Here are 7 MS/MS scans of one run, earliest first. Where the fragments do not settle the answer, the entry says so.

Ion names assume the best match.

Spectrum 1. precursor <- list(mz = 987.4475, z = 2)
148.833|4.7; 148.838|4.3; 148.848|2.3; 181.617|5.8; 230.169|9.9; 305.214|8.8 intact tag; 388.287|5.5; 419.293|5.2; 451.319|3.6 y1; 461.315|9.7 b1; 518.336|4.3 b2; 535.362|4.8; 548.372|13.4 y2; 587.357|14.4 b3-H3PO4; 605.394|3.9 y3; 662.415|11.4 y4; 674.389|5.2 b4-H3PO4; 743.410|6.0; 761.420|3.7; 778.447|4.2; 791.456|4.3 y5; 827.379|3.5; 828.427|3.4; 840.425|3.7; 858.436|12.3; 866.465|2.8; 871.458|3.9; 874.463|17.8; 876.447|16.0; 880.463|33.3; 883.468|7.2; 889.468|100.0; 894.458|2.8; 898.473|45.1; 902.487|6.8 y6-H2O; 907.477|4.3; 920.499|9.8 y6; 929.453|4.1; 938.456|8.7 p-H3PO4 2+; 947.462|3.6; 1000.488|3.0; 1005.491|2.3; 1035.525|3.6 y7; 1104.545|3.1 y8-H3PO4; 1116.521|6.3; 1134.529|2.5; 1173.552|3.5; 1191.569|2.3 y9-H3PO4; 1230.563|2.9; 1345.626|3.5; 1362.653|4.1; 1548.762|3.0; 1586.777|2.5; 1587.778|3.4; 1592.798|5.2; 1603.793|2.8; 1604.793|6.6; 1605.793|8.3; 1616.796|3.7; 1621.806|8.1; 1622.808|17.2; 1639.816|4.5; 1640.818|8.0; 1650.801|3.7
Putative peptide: [+304.2071]-RGS[+79.9663]SS[+79.9663]DEEGGPK[+304.2071]
Conf.: 85%
Competing matches: [+304.2071]-RGSS[+79.9663]S[+79.9663]DEEGGPK[+304.2071] (10%)
Localization is not certain.
Mods: a TMTpro tag on the N-terminus, phosphorylation on S3, phosphorylation on S5 and a TMTpro tag on K12
Residues whose order the peaks leave open: S3-S5

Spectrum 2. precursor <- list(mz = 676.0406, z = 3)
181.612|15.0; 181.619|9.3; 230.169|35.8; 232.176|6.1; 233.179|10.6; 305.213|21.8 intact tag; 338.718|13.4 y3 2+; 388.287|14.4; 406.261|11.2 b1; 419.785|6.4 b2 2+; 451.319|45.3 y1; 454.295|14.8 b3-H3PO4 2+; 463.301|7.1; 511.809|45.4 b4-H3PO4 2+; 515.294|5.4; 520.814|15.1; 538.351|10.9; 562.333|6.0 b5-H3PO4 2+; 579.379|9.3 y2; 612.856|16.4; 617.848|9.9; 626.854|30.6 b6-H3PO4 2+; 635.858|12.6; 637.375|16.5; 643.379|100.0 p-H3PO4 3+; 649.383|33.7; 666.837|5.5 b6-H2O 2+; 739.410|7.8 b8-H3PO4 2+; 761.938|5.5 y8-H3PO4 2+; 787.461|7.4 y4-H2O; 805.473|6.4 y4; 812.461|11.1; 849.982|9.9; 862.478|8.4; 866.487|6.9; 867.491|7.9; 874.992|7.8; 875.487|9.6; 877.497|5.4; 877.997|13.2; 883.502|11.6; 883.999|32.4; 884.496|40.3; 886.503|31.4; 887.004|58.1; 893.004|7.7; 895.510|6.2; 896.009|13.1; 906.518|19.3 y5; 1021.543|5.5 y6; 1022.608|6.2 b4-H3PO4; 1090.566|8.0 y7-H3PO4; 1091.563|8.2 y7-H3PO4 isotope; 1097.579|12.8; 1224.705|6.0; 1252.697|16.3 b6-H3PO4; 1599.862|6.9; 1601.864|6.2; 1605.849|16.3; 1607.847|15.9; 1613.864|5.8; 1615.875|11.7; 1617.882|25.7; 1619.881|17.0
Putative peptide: [+304.2071]-TK[+304.2071]S[+79.9663]DTEPQK[+304.2071]
Conf.: 99%
Mods: a TMTpro tag on the N-terminus, a TMTpro tag on K2, phosphorylation on S3 and a TMTpro tag on K9
Residues whose order the peaks leave open: none

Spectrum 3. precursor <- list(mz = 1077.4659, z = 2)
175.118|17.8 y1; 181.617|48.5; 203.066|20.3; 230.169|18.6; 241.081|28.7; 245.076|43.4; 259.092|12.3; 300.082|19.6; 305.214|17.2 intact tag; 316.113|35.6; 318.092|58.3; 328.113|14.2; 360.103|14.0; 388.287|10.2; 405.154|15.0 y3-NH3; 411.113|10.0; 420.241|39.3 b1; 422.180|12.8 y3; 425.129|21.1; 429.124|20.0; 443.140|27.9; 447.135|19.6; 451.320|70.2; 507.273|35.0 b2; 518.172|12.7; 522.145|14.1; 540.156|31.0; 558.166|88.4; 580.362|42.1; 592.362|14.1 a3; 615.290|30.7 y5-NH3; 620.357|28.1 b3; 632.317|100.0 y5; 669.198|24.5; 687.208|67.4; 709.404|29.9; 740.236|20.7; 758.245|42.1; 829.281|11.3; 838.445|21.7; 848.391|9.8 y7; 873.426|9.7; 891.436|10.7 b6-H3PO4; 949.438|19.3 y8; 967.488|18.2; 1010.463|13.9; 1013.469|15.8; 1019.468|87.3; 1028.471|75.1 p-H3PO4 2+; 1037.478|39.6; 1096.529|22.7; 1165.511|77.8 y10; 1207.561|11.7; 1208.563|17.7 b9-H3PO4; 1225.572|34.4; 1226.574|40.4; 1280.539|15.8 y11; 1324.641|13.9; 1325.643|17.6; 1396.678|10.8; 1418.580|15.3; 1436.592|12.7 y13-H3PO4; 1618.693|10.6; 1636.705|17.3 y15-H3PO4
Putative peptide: [+304.2071]-DSIS[+79.9663]SDSETSEPLSC[+57.0215]R
Conf.: 50%
Competing matches: [+304.2071]-DSISS[+79.9663]DSETSEPLSC[+57.0215]R (45%)
Localization is not certain.

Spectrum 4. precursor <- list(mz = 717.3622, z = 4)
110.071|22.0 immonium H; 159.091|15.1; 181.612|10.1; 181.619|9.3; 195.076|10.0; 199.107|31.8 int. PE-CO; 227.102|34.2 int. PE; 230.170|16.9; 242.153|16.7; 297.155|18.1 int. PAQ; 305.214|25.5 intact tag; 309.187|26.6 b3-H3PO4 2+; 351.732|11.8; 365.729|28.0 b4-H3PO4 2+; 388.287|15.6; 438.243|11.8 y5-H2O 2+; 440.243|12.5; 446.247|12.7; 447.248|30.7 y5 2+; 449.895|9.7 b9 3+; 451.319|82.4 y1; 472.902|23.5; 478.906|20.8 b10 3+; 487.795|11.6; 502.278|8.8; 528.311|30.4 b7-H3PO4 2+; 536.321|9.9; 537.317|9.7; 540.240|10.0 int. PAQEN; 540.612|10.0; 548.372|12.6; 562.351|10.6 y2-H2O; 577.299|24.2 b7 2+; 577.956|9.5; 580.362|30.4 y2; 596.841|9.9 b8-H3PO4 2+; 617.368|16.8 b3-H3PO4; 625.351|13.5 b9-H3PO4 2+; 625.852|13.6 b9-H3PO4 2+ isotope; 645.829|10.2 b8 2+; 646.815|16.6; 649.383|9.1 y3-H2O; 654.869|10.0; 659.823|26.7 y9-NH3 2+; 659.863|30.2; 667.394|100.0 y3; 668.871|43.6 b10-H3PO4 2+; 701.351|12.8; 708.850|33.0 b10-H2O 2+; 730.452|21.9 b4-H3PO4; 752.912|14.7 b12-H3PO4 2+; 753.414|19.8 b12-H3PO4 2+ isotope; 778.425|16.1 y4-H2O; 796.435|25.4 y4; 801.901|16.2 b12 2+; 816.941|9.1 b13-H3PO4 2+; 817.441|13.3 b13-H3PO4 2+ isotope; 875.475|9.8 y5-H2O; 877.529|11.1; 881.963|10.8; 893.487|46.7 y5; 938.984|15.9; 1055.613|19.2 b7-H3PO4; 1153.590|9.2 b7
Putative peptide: [+304.2071]-RSS[+79.9663]LPLDHGSPAQENPESEK[+304.2071]
Conf.: 70%
Competing matches: [+304.2071]-RS[+79.9663]SLPLDHGSPAQENPESEK[+304.2071] (25%)
Localization is not certain.

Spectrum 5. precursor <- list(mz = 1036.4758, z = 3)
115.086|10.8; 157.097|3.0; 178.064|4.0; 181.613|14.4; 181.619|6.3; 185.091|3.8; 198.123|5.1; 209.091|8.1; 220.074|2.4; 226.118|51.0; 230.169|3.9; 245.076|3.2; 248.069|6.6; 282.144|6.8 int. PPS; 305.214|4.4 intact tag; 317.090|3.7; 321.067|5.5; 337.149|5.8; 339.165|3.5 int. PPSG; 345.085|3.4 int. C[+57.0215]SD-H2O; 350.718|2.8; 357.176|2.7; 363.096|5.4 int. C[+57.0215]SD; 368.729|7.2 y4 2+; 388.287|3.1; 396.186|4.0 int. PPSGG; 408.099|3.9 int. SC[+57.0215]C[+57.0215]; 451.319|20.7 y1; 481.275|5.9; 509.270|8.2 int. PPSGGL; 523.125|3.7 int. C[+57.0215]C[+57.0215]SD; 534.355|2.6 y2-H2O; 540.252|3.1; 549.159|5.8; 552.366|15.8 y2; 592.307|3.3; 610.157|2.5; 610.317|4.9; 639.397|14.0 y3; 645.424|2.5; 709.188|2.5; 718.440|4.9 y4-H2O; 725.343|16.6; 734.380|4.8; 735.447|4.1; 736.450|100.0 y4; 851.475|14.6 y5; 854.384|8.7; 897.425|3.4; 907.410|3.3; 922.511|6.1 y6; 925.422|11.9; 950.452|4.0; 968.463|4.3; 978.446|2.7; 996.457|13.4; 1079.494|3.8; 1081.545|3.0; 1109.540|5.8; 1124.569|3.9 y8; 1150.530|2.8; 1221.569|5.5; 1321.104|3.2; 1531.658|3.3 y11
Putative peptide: [+42.0106]-AEPQPPSGGLTDEAALSC[+57.0215]C[+57.0215]SDADPSTK[+304.2071]
Conf.: 90%
Mods: acetylation on the N-terminus, carbamidomethylation on C18, carbamidomethylation on C19 and a TMTpro tag on K27
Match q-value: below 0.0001
Residues whose order the peaks leave open: A1-L16, S17-C19, S20-D21

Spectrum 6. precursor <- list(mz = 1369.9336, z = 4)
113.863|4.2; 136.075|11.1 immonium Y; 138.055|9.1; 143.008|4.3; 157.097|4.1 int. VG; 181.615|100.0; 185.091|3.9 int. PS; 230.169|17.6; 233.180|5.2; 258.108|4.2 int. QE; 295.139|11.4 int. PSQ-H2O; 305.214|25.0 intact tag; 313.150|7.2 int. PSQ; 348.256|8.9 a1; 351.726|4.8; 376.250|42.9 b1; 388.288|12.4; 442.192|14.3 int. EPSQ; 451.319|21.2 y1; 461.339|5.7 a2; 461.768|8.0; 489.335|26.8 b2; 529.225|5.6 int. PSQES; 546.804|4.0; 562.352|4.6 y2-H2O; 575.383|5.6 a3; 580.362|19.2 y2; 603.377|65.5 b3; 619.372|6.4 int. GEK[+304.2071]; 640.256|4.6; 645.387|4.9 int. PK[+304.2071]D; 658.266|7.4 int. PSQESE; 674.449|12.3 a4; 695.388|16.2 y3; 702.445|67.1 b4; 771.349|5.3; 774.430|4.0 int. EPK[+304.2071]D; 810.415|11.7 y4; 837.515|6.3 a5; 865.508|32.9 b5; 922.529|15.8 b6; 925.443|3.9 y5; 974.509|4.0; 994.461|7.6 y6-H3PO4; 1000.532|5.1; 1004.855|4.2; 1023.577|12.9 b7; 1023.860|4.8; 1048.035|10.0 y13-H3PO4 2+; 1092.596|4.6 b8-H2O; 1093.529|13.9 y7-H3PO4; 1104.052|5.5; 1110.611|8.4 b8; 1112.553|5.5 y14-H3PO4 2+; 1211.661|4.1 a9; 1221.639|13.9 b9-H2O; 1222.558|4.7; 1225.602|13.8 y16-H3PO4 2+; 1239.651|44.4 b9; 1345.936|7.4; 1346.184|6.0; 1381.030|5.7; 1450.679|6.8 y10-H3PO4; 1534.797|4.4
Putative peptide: [+304.2071]-AINVYGTSEPSQESELTTVGEK[+304.2071]PEEPK[+304.2071]DEVEVS[+79.9663]DDDEK[+304.2071]
Conf.: 99%
Mods: a TMTpro tag on the N-terminus, a TMTpro tag on K22, a TMTpro tag on K27, phosphorylation on S33 and a TMTpro tag on K38
Residues whose order the peaks leave open: P10-S33

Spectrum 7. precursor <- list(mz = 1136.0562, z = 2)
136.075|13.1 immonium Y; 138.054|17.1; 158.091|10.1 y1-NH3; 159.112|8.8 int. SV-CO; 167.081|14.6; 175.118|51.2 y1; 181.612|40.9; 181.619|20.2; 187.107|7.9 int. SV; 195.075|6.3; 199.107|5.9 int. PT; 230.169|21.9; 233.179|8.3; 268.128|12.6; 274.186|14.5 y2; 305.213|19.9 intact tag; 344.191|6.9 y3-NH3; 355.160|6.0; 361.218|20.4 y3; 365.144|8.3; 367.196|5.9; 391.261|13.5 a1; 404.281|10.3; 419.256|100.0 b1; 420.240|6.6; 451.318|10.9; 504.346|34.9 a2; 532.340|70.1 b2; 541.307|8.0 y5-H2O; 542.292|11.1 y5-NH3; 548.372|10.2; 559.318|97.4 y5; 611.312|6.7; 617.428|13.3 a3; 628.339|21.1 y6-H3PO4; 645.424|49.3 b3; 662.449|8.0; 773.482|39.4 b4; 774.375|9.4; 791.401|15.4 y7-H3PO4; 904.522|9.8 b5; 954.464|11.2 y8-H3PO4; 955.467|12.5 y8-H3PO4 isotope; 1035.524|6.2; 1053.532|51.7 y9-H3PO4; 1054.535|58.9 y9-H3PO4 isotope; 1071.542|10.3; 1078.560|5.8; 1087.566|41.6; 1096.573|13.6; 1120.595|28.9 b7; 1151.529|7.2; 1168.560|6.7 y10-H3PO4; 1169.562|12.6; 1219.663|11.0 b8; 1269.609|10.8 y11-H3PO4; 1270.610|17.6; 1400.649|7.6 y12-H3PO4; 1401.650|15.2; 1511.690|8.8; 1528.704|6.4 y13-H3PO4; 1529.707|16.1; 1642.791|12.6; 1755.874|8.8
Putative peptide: [+304.2071]-NLLQMTDVYYS[+79.9663]PTSVR
Conf.: 99%
Mods: a TMTpro tag on the N-terminus and phosphorylation on S11
Residues whose order the peaks leave open: T6-D7, Y9-S11, P12-T13

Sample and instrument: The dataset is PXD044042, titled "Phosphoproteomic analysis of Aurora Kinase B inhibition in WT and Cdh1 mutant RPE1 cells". The sample is from Homo sapiens. Urea lysis, reduction/alkylation, LysC/trypsin digestion, TMT16 labelling, pooling, Fe-NTA phosphopeptide enrichment, StageTip desalting; hrMS2 on Orbitrap Eclipse (flow-through fractionated by basic reverse phase for RTS-SPS-MS3). Sample details: strain: RPE1; material: cells; tmt mix: wild type and Cdh1 mutant, barasertib and untreated. Peptides were produced with trypsin as the protease. Which instrument and fragmentation? Orbitrap Eclipse and HCD.